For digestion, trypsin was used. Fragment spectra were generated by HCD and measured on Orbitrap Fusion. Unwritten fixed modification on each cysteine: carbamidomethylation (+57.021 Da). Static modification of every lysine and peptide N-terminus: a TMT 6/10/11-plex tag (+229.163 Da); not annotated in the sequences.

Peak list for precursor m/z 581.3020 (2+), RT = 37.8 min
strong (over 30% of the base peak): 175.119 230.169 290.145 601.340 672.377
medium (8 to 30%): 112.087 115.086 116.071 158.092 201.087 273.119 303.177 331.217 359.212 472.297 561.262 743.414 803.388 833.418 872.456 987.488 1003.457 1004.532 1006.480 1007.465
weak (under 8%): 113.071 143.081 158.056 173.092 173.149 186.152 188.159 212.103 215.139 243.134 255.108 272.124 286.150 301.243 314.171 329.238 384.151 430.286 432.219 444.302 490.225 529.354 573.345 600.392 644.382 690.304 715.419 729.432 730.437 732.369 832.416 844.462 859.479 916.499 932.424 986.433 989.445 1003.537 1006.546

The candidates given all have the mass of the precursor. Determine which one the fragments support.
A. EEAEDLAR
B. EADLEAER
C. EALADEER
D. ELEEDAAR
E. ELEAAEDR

E, i.e. ELEAAEDR.

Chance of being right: 0.99
Explained peaks:
y1	175.119
y2	290.145
y4	490.225
y5	561.262
y6	690.304
y7	803.388
b1	359.212
b2	472.297
b3	601.340
b4	672.377
b5	743.414
b6	872.456
b7	987.488
y1-NH3	158.092
y2-NH3	273.119
a1	331.217
a2	444.302
a3	573.345
a4	644.382
a5	715.419
a6	844.462
internal AA-CO	115.086
internal AA	143.081
internal EA-CO	173.092
internal EA	201.087
internal LE-CO	215.139
internal LE	243.134
internal EAA	272.124
internal LEA	314.171
imm R-NH3	112.087
intact tag	230.169